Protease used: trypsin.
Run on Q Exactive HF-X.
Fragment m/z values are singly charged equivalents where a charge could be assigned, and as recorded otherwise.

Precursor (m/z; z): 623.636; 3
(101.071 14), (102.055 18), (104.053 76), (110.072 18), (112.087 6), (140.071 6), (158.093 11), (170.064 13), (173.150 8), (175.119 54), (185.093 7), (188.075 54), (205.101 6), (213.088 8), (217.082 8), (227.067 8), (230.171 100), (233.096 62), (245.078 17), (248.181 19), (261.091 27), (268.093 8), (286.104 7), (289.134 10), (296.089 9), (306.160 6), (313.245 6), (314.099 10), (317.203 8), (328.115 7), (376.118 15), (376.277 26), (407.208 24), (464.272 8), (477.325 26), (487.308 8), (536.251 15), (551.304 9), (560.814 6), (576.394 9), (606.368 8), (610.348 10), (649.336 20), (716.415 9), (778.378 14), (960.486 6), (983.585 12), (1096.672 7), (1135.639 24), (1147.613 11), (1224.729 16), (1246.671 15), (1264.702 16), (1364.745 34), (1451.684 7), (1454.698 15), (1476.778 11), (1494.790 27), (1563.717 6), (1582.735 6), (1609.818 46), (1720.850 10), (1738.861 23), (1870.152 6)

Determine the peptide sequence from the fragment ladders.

The precursor appears at m/z 623.636 with charge 3+; its neutral mass is 1867.886 Da.

With water plus a proton (19.018) as the starting point, the y ladder from the C-terminus reads:
y1 175.119: +156.101 = R
y2 306.160: +131.041 = M
y3 407.208: +101.048 = T
y4 536.251: +129.043 = E
y5 649.336: +113.085 = L/I
y6 778.378: +129.042 = E
y7 1135.639: +357.261 = K(+229.16)
y9 1364.745: +229.106 = perhaps Q + T (order unknown)
Remainder from the last y ion to MH+: 504.15 = an open gap

Here is the b series, read from the N-terminus and starting from a proton (1.007):
b2 261.091: +260.084 = perhaps E + M (order unknown)
b3 376.118: +115.027 = D

Across the two ladders, b 376.118 to the complement of y 1364.745: 129.04 = E

These steps get as far as <260.084>DE<229.106>K[TMT6plex]ELETMR, leaving the gaps open. Leu and Ile weigh the same, so both are written L.

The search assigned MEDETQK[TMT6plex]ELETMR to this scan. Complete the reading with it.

ME weighs 260.083, for the gap of 260.084.
TQ weighs 229.106, for the gap of 229.106.
The whole peptide comes to 1867.886 Da, against 1867.886 measured.

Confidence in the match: 0.99
What each peak is:
175.119,y1
306.160,y2
407.208,y3
536.251,y4
649.336,y5
778.378,y6
1135.639,y7
1364.745,y9
261.091,b2
376.118,b3
158.093,y1-NH3
289.134,y2-NH3
1246.671,y8-NH3
233.096,a2
716.415,int ETQK[TMT6plex]
101.071,imm Q
102.055,imm E
104.053,imm M
112.087,imm R-NH3
230.171,whole tag